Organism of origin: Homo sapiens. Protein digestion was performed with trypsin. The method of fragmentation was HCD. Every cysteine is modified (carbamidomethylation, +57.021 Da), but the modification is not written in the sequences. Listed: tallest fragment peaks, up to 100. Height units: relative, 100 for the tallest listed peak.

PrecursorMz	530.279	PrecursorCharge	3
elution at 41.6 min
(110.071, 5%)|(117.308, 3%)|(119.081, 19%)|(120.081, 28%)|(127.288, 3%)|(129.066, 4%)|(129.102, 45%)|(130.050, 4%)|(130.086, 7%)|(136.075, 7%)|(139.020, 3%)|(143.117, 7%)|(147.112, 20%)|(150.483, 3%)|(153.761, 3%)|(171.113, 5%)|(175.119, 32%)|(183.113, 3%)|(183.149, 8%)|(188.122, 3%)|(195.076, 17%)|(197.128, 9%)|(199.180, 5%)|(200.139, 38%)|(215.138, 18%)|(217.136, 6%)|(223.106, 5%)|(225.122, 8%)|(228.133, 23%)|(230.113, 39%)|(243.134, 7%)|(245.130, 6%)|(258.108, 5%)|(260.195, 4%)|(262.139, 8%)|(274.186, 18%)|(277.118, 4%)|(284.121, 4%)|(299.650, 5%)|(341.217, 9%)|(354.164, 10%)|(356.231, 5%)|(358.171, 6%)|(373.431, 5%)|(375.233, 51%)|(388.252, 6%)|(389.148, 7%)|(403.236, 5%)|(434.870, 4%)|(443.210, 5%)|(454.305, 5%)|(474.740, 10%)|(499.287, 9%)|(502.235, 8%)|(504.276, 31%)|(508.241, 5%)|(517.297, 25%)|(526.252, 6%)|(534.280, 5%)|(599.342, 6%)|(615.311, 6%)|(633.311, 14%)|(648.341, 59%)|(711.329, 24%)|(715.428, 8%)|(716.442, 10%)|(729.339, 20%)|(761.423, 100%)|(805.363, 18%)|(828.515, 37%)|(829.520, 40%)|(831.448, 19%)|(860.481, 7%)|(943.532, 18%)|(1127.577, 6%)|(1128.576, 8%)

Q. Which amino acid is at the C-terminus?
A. Lysine, symbol K.

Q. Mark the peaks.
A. y(1)-H2O at 129.102 | y(1)-NH3 at 130.086 | y(1) at 147.112 | a(2) at 215.138 | b(2)-H2O at 225.122 | b(2) at 243.134 | y(2) at 260.195 | b(3)-H2O at 354.164 | internal-ATNA at 358.171 | y(3) at 388.252 | internal-MEQ at 389.148 | b(4) at 443.210 | y(4)-H2O at 499.287 | y(4) at 517.297 | b(5)-H2O at 526.252 | y(5) at 648.341 | b(7)-H2O at 711.329 | b(7) at 729.339 | y(6) at 761.423 | y(7) at 860.481

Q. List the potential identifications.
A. EIEATNAVLMEQIK, probability 99%